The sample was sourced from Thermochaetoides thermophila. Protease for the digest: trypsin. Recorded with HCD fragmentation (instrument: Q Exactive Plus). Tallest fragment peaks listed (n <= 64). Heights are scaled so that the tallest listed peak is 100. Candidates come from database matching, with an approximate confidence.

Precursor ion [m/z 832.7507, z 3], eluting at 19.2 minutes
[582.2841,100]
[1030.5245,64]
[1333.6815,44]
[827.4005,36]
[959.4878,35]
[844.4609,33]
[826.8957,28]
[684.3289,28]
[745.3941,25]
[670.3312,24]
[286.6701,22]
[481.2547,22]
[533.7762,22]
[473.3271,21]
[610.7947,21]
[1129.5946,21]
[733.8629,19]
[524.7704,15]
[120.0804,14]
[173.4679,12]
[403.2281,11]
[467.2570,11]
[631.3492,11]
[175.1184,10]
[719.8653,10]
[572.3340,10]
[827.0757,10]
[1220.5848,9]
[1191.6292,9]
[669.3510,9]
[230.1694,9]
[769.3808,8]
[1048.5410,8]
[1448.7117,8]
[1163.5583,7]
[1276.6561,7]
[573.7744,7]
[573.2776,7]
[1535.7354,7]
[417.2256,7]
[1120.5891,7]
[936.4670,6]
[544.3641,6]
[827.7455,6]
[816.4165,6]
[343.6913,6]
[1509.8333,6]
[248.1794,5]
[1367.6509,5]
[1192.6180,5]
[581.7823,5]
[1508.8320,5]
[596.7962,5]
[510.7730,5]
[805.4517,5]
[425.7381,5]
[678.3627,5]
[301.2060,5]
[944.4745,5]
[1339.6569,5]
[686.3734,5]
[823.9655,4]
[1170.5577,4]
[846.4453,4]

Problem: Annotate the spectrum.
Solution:
* 120.0804 = imm(F)
* 175.1184 = y1
* 230.1694 = tag ion
* 286.6701 = b3²⁺
* 343.6913 = b4²⁺
* 417.2256 = b5²⁺
* 481.2547 = b6²⁺
* 524.7704 = b7²⁺
* 572.3340 = b3
* 573.2776 = b8-H2O²⁺
* 573.7744 = b8-NH3²⁺
* 582.2841 = b8²⁺
* 610.7947 = b9²⁺
* 631.3492 = y5
* 669.3510 = b4-NH3
* 684.3289 = b10²⁺
* 686.3734 = b4
* 733.8629 = b11²⁺
* 745.3941 = y6
* 769.3808 = b12²⁺
* 816.4165 = b5-NH3
* 826.8957 = b13²⁺
* 827.0757 = parent-NH3³⁺
* 827.4005 = b13²⁺ iso1
* 844.4609 = y7
* 944.4745 = b6-NH3
* 959.4878 = y8
* 1030.5245 = y9
* 1048.5410 = b7
* 1129.5946 = y10
* 1163.5583 = b8
* 1220.5848 = b9
* 1276.6561 = y11
* 1333.6815 = y12
* 1339.6569 = a10
* 1367.6509 = b10
* 1448.7117 = y13
* 1535.7354 = y14

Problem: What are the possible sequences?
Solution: {"(tmt)-RADNFQSN(deam)GFVADVNSQQIR": "99%"}

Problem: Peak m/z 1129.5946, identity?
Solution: At m/z 1129.5946 the ion is y10, which denotes the last 10 residues (VADVNSQQIR), charge 1+.

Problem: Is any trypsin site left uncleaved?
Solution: 1; cleavage was missed after R1.

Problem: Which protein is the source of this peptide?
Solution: lytic cellulose monooxygenase (C4-dehydrogenating) (CTHT_0007530, G0RYQ6, Chaetomium thermophilum), residues 36 to 55.

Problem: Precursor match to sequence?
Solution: The calculated m/z equals 832.7525; accordingly, the error equals -2.1 ppm.